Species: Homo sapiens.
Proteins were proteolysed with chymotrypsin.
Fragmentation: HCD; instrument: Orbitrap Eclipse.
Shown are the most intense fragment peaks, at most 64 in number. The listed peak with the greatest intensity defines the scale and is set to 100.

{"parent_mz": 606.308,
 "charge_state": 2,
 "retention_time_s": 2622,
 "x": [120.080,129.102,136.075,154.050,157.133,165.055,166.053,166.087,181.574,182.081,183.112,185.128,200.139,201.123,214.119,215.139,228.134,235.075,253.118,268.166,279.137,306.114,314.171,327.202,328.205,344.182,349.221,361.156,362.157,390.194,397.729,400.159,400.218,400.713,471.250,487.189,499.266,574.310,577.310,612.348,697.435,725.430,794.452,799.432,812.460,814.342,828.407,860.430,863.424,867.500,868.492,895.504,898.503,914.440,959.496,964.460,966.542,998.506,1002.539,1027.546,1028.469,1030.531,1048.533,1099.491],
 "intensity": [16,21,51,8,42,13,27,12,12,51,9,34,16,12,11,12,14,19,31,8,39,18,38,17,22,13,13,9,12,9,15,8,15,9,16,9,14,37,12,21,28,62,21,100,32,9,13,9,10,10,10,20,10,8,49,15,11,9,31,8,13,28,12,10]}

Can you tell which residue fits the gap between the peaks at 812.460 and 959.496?
Here the gap is 147.036, a match for methionine (M) with oxidation with its residue mass of 147.035.

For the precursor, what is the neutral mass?
The m/z less the proton mass (1.00728), all multiplied by 2, is 1210.601 Da.

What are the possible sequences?
1. VNERLISM[Oxidation]AY | secure, 99%

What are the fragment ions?
136.075 Imm-Y, 182.081 y1, 214.119 b2, 253.118 y2, 306.114 SM[Oxidation]A internal, 397.729 b7-H2O++, 400.159 y3, 471.250 b8-H2O++, 487.189 y4, 499.266 b4, 574.310 precursor-CH4SO++, 612.348 b5, 697.435 a6, 725.430 b6, 794.452 b7-H2O, 812.460 b7, 895.504 b8-CH4SO, 959.496 b8, 966.542 b9-CH4SO, 998.506 y8, 1002.539 a9, 1030.531 b9